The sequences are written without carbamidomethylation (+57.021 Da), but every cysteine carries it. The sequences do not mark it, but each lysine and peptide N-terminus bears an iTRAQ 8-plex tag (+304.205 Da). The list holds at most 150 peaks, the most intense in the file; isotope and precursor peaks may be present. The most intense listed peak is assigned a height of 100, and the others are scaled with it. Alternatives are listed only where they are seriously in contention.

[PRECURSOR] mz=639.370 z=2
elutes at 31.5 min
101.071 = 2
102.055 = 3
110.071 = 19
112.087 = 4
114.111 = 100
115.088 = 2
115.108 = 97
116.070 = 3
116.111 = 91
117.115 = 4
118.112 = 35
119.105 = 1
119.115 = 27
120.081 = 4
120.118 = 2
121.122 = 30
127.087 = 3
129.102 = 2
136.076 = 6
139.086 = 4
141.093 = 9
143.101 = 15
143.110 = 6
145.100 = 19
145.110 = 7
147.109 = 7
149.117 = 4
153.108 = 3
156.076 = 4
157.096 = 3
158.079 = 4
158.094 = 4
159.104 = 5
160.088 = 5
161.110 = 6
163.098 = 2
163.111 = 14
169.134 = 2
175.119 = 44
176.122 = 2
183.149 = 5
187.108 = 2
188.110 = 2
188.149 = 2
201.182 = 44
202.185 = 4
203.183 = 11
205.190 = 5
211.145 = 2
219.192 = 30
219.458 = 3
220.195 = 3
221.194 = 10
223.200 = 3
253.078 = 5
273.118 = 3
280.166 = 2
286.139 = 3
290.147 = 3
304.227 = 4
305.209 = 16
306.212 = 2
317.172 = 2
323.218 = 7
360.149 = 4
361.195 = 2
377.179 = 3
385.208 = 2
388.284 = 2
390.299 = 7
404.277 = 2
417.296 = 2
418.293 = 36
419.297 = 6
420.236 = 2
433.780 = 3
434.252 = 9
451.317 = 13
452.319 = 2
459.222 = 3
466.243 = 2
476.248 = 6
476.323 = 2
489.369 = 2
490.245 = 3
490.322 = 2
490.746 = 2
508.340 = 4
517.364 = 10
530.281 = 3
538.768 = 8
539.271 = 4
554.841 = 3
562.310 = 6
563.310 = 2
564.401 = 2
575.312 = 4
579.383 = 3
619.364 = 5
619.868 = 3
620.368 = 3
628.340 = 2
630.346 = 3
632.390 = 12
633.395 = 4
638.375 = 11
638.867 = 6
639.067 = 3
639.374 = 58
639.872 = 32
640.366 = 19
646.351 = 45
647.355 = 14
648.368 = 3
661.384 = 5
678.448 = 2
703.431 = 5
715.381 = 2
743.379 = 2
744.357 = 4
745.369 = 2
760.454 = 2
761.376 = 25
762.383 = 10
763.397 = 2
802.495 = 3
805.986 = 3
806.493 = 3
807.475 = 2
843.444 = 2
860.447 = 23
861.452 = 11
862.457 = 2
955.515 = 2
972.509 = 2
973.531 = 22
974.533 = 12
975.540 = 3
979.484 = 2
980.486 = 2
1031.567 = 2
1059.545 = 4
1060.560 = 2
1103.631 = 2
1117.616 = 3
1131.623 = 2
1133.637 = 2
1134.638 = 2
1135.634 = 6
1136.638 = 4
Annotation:
175.119  y1
290.147  y2
377.179  y3
476.248  y4
575.312  y5
646.351  y6
761.376  y7
860.447  y8
418.293  b1
517.364  b2
632.390  b3
703.431  b4
802.495  b5
1103.631  b8
158.094  y1-NH3
273.118  y2-NH3
360.149  y3-NH3
459.222  y4-NH3
628.340  y6-H2O
743.379  y7-H2O
744.357  y7-NH3
390.299  a1
489.369  a2
639.374  precursor++
286.139  int VN(+0.98)A
385.208  int VN(+0.98)AV
112.087  imm R-NH3
114.111  tag reporter
115.108  tag reporter
116.111  tag reporter
117.115  tag reporter
118.112  tag reporter
119.105  tag reporter
119.115  tag reporter
120.118  tag reporter
121.122  tag reporter
176.122  y1 13C
419.297  b1 13C
633.395  b3 13C
639.872  precursor++ 13C
647.355  y6 13C
762.383  y7 13C
861.452  y8 13C
862.457  y8 13C2
Peptide matches:
#1 IVN(+0.98)AVVSDR [0.99]
PTMs: deamidation on N3 | Theoretical neutral mass: 1276.7294 Da | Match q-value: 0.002 | Source protein: Putative basement membrane-specific heparan sulfate proteoglycan core protein isoform X11 (C7M84_005268, A0A3R7SUV3) | Organism: Penaeus vannamei | Stretches of unproven order: none

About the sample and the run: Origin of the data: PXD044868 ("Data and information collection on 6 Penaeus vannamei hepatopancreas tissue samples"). Sample organism: Penaeus vannamei. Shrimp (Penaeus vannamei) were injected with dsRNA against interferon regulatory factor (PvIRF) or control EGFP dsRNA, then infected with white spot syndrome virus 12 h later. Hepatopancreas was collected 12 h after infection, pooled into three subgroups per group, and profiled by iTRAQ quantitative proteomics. The sample: material: hepatopancreas; treatment: white spot syndrome virus infection; time: 12 h post infection. Digestion of the proteins employed trypsin. Acquisition was done on Q Exactive HF.